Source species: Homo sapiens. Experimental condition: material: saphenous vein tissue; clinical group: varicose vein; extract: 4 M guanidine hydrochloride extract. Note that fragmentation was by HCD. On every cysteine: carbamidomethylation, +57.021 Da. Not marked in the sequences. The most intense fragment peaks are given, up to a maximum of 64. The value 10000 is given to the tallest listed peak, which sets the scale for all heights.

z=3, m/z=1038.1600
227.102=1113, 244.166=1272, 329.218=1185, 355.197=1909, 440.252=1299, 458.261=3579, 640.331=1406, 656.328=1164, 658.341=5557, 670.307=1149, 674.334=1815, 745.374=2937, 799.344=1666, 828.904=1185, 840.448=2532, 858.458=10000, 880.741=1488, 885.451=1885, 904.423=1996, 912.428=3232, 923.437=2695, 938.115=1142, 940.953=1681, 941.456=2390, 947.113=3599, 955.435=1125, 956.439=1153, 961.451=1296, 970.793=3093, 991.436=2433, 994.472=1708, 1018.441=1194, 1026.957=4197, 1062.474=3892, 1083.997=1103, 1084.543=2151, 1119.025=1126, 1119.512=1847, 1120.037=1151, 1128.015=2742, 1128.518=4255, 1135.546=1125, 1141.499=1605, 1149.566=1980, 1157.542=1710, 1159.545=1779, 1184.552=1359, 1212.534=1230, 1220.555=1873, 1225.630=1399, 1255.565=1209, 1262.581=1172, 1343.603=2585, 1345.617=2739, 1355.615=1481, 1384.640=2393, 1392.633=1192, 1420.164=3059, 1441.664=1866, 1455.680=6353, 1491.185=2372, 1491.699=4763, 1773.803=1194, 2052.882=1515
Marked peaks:
- y11, 1157.542
- y13 +GE, 1343.603
- y21++, 1128.015
- y22++ +L, 1184.552
- y26++, 1392.633
- b3 +SLK, 329.218
- b4 +E, 458.261
- b6 +SE, 674.334
- b7 +A, 745.374
- b8 +L, 858.458
- b10 +PE, 1084.543
- b15++, 828.904
- b16++ +L, 885.451
- b21++, 1149.566
- b25++, 1384.640
- b26++ +A, 1420.164
- b27++ +A, 1455.680
- b28++ +A, 1491.185
- y21-H2O++, 1119.025
- y21-NH3++, 1119.512
- b4-H2O, 440.252
- b6-H2O, 656.328
- b8-H2O, 840.448
- int. PE, 227.102
- int. PEK, 355.197
- int. PEKEGE, 670.307
- y21++ isotope, 1128.518
- b28++ isotope, 1491.699
Candidates:
1. SLKESEALPEKEGEELGEGERPEEDAAAL (confidence 0.99)
Mods: none
Elemental formula: C130H210N34O54
Calculated mass: 3111.4732 Da
Precursor mass error: -4.8 ppm
Share of listed intensity explained: 50%
Bond coverage: 14 of 28
Taxon: Homo sapiens